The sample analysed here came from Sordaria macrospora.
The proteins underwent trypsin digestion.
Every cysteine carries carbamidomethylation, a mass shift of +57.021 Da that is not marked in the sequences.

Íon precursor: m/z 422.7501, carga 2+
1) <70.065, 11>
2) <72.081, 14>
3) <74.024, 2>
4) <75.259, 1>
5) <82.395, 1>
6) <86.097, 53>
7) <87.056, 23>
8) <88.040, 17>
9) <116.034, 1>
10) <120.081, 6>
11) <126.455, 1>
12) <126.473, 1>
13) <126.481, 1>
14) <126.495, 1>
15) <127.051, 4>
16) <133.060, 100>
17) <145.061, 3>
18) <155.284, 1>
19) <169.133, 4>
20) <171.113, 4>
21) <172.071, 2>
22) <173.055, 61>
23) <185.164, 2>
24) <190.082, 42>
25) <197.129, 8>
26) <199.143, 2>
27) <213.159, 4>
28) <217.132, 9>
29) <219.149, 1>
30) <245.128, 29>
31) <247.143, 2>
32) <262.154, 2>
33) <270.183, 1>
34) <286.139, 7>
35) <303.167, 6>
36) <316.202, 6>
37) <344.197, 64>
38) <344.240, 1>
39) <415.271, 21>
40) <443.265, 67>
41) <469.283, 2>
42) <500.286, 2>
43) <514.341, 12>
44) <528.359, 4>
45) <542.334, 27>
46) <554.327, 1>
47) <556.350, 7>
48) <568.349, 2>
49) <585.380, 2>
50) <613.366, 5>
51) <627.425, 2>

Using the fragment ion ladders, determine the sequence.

In neutral form, the 2+ precursor at m/z 422.7501 has a mass of 843.486 Da.

Stepping through the y ions from the C-terminus, beginning from water plus a proton (19.018):
y1 133.060: +114.042 = N
y2 190.082: +57.022 = G
y3 303.167: +113.085 = L/I
Going from the last y ion to the whole peptide (MH+): 541.33 = residues not identified by this step

Take a proton (1.007) as the start and read the b series from the N-terminus:
b2 197.129: +196.122 = possibly P + V (order not shown)
b3 344.197: +147.068 = F
b4 443.265: +99.068 = V
b5 542.334: +99.069 = V
What remains between the final b ion and the whole peptide (MH+, less water)? 284.15 = possibly Q + R (order not shown)

Reading, N- to C-terminus: [gap 196.122]FVVLGN (unresolved stretches are given as masses). Any L could be I.

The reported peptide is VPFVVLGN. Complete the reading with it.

VP accounts for the 196.122 gap (calc. 196.121).
Whole peptide: calculated 843.485 Da, measured 843.486.

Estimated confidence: confident
Explained peaks:
133.060: y1
443.265: b4
344.197: b3
173.055: y2-NH3
86.097: immonium L/I
190.082: y2
245.128: internal PF
542.334: b5
87.056: immonium N
415.271: a4
72.081: immonium V
514.341: a5
70.065: immonium P
217.132: internal PF-CO
197.129: b2
286.139: y3-NH3
556.350: internal PFVVL
120.081: immonium F
316.202: a3
303.167: y3
613.366: internal PFVVLG
171.113: internal LG
169.133: a2
213.159: internal VL
247.143: internal FV
185.164: internal VL-CO
172.071: y2-H2O
199.143: internal VV
116.034: y1-NH3
270.183: internal VLG
219.149: internal FV-CO